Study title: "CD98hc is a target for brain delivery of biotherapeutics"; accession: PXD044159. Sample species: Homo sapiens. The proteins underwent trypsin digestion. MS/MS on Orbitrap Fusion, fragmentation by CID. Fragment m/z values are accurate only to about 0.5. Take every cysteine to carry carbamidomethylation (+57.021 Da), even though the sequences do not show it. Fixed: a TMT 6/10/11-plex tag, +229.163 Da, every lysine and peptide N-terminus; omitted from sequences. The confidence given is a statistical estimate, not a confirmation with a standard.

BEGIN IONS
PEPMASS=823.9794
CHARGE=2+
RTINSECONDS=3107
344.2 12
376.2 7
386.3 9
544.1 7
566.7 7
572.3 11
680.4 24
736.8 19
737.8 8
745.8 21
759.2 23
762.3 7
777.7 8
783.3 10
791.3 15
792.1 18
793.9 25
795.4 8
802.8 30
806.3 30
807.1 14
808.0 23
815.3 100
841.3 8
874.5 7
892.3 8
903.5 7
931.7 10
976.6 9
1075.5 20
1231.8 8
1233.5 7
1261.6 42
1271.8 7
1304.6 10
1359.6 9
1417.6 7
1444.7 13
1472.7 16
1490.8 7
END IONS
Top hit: RGEVGIYQVQLR
Confidence in the match: firm, 99%
PTMs: only the fixed ones
Error: -1.5 ppm
Matched intensity: 55%
Protein match: Integrin beta-4 (ITGB4, P16144)
Position in protein: 402-413
Species: Homo sapiens
Observed mass: 1645.944 Da
Residues whose order the peaks leave open: G2-E3, G5-I6, Y7-Q8
Annotated peaks:
m/z 386.3: b1
m/z 544.1: a3
m/z 566.7: b8²⁺
m/z 572.3: b3
m/z 680.4: b10²⁺
m/z 736.8: b11²⁺
m/z 806.3: y6
m/z 807.1: y6 M+1
m/z 815.3: p-H2O²⁺
m/z 841.3: b6
m/z 976.6: y8
m/z 1075.5: y9
m/z 1231.8: b9
m/z 1261.6: y11
m/z 1359.6: b10
m/z 1444.7: a11
m/z 1472.7: b11